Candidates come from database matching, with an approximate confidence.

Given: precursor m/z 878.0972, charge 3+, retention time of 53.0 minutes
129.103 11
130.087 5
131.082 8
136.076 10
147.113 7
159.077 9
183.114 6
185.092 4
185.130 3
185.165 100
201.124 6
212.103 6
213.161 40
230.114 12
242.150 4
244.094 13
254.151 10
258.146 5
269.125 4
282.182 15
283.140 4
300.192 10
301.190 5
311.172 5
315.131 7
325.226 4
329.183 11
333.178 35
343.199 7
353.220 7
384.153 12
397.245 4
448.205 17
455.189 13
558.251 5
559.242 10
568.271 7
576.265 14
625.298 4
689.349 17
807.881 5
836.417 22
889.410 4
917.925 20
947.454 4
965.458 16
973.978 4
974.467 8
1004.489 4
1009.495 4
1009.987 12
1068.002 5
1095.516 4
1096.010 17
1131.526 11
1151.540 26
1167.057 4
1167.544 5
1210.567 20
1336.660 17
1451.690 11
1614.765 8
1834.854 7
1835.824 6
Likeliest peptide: VLSAAGDALGYYN(deam)GKWEFLQDGEK
ID confidence: very high
Could also be: -
Modified residues: deamidation on N13; Elemental formula: C120H174N28O39; Precursor error: +7.8 ppm; Explained intensity: 84%; Backbone bonds with an ion: 19 of 23; From protein: ADP-ribosylhydrolase ARH1 (ADPRH, P54922); Position in protein: 9-32; Protein's organism: Homo sapiens; Measured neutral mass: 2631.270 Da
Fragment matches:
ion	m/z
a2	185.165
b2	213.161
y3	333.178
y9	1151.540
y7	836.417
y22++	1210.567
y15++	917.925
y4	448.205
y19++	1096.010
y6	689.349
y11	1336.660
y8	965.458
b3-H2O	282.182
y5	576.265
int QD	244.094
int SAA	230.114
y17++	1009.987
y20++	1131.526
y12	1451.690
y1-H2O	129.103
b3	300.192
y5-NH3	559.242
imm. Y	136.076
int SA	159.077
int SA-CO	131.082
y13	1614.765
y16++	974.467
int LSAA	343.199
int AAGD	315.131
y1	147.113
b4-H2O	353.220
y15	1834.854
int LS-H2O	183.114
int SAA-H2O	212.103
int LS	201.124
y5-H2O	558.251
y13++	807.881
y1-NH3	130.087
y2-H2O	258.146
y21++	1167.057
y14++	889.410
y8-H2O	947.454
int LQ	242.150
int AL	185.130

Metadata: The sample originates from Homo sapiens. The fragmentation method was HCD.